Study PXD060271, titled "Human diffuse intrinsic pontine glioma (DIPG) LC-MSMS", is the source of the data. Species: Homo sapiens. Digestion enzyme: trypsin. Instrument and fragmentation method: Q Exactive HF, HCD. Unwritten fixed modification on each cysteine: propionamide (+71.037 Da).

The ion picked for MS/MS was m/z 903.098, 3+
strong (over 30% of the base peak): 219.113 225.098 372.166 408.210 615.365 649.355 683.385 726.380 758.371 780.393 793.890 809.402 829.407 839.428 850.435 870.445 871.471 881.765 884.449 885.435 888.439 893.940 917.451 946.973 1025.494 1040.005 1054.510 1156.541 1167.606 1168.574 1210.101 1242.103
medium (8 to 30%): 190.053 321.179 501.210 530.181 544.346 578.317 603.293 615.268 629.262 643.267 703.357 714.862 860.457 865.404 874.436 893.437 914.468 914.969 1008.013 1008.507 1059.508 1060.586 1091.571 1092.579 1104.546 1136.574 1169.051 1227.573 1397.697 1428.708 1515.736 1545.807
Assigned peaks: 615.37 -> y5, 703.36 -> y11++, 946.97 -> y16++, 1040.01 -> y17++, 1168.57 -> y19++, 1242.10 -> y20++, 225.10 -> b2, 372.17 -> b3, 501.21 -> b4, 629.26 -> b5, 914.97 -> y16-CH4SO++, 1008.01 -> y17-CH4SO++, 1210.10 -> y20-CH4SO++, 643.27 -> b11-NH3++, 881.77 -> precursor-CH4SO+++, 1008.51 -> y17-CH4SO++ isotope
Candidate: SHFEQWGTLTDCVVM[Oxidation]RDPNTKR
Match confidence: 90%
Calculated mass: 2706.2643 Da
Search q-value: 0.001
Observed mass: 2706.272 Da
Order taken from the database: S1-H2, G7-D11, C12-D17, P18-R22